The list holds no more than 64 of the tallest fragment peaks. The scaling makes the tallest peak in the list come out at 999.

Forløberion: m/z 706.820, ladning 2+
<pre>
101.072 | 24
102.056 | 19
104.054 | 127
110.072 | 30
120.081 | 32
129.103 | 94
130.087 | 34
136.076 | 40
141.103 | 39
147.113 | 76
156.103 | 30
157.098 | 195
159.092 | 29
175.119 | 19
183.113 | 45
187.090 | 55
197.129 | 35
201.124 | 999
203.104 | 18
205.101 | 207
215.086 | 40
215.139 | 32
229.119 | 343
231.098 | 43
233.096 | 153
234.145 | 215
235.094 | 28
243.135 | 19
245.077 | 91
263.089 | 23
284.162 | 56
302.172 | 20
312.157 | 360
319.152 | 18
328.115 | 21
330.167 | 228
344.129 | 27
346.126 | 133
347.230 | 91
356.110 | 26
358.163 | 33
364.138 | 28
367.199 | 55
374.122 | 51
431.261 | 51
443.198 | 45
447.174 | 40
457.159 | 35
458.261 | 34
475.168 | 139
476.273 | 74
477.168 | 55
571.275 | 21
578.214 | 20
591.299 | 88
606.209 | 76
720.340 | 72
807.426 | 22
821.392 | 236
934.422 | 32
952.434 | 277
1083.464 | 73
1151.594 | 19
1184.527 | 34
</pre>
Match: DLTMMTEDEISK - 99%
Modifications: none
Chemical formula: C57H97N13O24S2
Backbone bonds with an ion: 10 of 11
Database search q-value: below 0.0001
Ion assignments:
ion	m/z
a2	201.124
b3-H2O	312.157
b2	229.119
y8	952.434
y7	821.392
b3	330.167
y2	234.145
internal TM-CO	205.101
internal TM	233.096
internal TEDE	475.168
internal TED	346.126
Imm-M	104.054
y1-H2O	129.103
y3	347.230
internal ED	245.077
y5	591.299
y1	147.113
y4	476.273
y9	1083.464
y6	720.340
internal MTED	477.168
internal EDE	374.122
b4-H2O	443.198
internal TE	231.098
internal TM-H2O	215.086
internal LT-H2O	197.129
y10	1184.527
y1-NH3	130.087
y4-H2O	458.261
internal DEI	358.163
internal LT	215.139
y8-H2O	934.422
internal MM-CO	235.094
internal TMM	364.138
internal EDE-H2O	356.110
internal MM	263.089
internal TED-H2O	328.115
a3	302.172
Imm-E	102.056
internal EI	243.135
internal TE-CO	203.104

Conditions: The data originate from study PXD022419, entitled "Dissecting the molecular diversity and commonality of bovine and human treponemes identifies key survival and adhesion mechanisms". Sample details: material: cell pellet. Digestion: trypsin. The spectra were recorded on Q Exactive.